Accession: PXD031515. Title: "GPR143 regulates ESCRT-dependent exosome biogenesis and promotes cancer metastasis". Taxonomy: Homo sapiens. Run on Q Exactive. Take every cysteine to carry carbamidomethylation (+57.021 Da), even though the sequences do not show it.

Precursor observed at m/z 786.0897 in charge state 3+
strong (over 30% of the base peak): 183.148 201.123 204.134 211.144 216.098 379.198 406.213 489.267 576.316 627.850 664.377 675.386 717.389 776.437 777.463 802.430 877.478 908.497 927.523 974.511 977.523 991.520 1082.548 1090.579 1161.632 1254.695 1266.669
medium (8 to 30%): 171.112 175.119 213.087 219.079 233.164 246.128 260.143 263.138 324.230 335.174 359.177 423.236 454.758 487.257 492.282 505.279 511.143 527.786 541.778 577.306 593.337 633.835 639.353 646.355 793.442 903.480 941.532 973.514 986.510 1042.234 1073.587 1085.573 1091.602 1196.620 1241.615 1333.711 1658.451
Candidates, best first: no confident match
Neutral mass: 2355.247 Da